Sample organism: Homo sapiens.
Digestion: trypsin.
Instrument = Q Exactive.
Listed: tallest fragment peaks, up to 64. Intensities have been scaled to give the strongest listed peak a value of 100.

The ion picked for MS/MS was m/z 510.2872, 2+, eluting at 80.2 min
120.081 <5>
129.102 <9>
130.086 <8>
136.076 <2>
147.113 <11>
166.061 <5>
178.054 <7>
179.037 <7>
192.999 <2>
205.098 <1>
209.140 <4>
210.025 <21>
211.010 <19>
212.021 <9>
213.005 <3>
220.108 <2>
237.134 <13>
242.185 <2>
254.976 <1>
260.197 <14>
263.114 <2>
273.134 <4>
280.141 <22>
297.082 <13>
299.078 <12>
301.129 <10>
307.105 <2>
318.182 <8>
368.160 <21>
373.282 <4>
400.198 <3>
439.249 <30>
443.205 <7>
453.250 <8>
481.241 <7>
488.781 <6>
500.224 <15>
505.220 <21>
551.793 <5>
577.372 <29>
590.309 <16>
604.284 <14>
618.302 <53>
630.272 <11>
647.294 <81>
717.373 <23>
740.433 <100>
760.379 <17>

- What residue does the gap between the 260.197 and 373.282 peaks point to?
  A residue mass of 113.084, that of leucine or isoleucine (L/I), matches the observed gap of 113.085.

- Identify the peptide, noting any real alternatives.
  1. (carb)-VHYGFILK (prob. 0.90)

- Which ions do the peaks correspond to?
  - Imm-F, 120.081
- y1-H2O, 129.102
- y1-NH3, 130.086
- Imm-Y, 136.076
- y1, 147.113
- internal-GF, 205.098
- y2-H2O, 242.185
- y2, 260.197
- internal-HY-CO, 273.134
- b2, 280.141
- internal-HY, 301.129
- internal-GFI, 318.182
- internal-YGF, 368.160
- y3, 373.282
- y7^2, 439.249
- b3, 443.205
- internal-YGFI, 481.241
- b4, 500.224
- internal-HYGF, 505.220
- y5, 577.372
- b5, 647.294
- y6, 740.433
- b6, 760.379

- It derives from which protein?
  Aspartyl/asparaginyl beta-hydroxylase (ASPH, Q12797), residues 492 to 499.

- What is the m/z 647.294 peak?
  m/z 647.294 is labelled b5, which refers to the first 5 residues (VHYGF), charge 1+.